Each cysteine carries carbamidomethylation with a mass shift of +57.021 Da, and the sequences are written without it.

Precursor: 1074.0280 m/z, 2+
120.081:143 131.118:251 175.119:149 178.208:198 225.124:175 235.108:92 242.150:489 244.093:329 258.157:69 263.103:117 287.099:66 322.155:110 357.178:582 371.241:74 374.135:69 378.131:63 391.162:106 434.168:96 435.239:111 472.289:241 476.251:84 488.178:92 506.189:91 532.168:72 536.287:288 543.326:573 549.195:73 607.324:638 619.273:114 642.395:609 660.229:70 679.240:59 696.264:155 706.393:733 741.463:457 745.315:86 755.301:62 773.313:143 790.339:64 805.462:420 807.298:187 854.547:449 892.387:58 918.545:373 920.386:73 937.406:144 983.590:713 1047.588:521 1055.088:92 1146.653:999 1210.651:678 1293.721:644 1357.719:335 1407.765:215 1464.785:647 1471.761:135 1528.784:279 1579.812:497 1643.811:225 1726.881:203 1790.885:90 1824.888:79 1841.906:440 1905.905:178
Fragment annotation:
175.12: y1 +R
322.16: y2 +M[+15.9949]
435.24: y3 +I
536.29: y4 +T
607.32: y5 +A
706.39: y6 +V
805.46: y7 +V
918.55: y8 +L
1047.59: y9 +E
1210.65: y10 +Y
1357.72: y11 +F
1471.76: y12 +N
1528.78: y13 +G
1643.81: y14 +D
1790.89: y15 +F
1905.91: y16 +D
242.15: b2 +IQ
357.18: b3 +D
619.27: b5 +FD
790.34: b7 +GN
937.41: b8 +F
258.16: y2-CH4SO
371.24: y3-CH4SO
472.29: y4-CH4SO
543.33: y5-CH4SO
642.40: y6-CH4SO
741.46: y7-CH4SO
854.55: y8-CH4SO
983.59: y9-CH4SO
1146.65: y10-CH4SO
1293.72: y11-CH4SO
1407.77: y12-CH4SO
1464.79: y13-CH4SO
1579.81: y14-CH4SO
1726.88: y15-CH4SO
1841.91: y16-CH4SO
225.12: b2-NH3
773.31: b7-NH3
920.39: b8-NH3
235.11: int(DF-CO)
244.09: int(QD)
263.10: int(DF)
287.10: int(DGN)
378.13: int(DFD)
391.16: int(QDF)
434.17: int(FDGN)
506.19: int(QDFD)
120.08: imm. F
Best hit: IQDFDGNFYELVVATIM[+15.9949]R
Estimated confidence: high
Mass error: +0.4 ppm; Intensity explained: 90%; Observed mass: 2146.041 Da; Order taken from the database: I1-Q2

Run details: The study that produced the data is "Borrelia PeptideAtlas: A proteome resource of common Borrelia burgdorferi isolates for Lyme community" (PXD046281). Sampled organism(s): Borreliella burgdorferi.